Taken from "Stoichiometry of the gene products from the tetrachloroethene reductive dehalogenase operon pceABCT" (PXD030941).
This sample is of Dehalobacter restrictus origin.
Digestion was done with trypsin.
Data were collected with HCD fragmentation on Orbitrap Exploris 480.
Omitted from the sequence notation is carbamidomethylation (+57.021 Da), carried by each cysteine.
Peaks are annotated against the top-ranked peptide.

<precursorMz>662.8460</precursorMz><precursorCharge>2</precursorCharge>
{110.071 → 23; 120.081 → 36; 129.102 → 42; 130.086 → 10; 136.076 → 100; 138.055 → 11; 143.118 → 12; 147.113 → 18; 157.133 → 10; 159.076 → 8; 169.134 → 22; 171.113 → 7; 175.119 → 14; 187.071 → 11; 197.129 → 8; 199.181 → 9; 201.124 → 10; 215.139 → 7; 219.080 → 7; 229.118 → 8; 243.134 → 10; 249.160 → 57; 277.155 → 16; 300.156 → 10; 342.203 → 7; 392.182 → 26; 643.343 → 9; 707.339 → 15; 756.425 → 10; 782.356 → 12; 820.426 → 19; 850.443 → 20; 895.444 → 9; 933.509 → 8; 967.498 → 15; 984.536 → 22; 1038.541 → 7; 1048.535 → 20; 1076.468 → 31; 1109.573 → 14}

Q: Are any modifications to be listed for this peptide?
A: Yes, specifically oxidation on M6.

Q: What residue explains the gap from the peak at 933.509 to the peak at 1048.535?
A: The gap comes to 115.026. The residue that fits is aspartate (D), residue mass 115.027.

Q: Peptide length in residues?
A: Residues: 11.

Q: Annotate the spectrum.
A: y1-H2O = 129.102, y1-NH3 = 130.086, imm. Y = 136.076, y1 = 147.113, internal-LD-CO = 201.124, internal-LD = 229.118, a2 = 249.160, b2 = 277.155, internal-AEV = 300.156, internal-LDL = 342.203, b3 = 392.182, y6-CH4SO = 643.343, y6 = 707.339, y7-CH4SO = 756.425, y7 = 820.426, y8 = 933.509, y9-CH4SO = 984.536, y9 = 1048.535

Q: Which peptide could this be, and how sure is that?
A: YLDLIM[+15.9949]NAEVK
Chance of being right: 0.99